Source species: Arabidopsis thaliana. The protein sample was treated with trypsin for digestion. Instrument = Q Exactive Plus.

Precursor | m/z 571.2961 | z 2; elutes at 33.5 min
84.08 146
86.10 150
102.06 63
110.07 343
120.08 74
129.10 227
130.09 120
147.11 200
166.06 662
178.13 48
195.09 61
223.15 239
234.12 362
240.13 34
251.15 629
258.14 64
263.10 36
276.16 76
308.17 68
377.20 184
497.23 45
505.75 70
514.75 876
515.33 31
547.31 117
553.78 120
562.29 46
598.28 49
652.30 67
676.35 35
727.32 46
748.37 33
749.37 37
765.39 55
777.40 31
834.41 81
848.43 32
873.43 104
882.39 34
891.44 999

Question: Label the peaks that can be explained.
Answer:
y1+: 147.11
y2+: 276.16
y3+: 377.20
y5+: 547.31
y6+: 676.35
y7+: 777.40
y8+: 834.41
y9+: 891.44
y10++: 514.75
b2+: 251.15
b3+: 308.17
b7+: 652.30
b8+: 765.39
y1-H2O+: 129.10
y1-NH3+: 130.09
y2-H2O+: 258.14
y9-H2O+: 873.43
y10-H2O++: 505.75
b9-H2O+: 848.43
a2+: 223.15
parent-H2O++: 562.29
internal-HG: 195.09
K-NH3 immonium: 84.08
L/I immonium: 86.10
E immonium: 102.06
H immonium: 110.07

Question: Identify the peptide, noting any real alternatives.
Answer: IHGGTEGLTEK [99%]

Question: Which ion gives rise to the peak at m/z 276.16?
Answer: The ion at m/z 276.16 is y2+, corresponding to the last 2 residues (EK), charge 1+.

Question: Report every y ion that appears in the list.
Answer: y1, y2, y3, y5, y6, y7, y8, y9 and y10.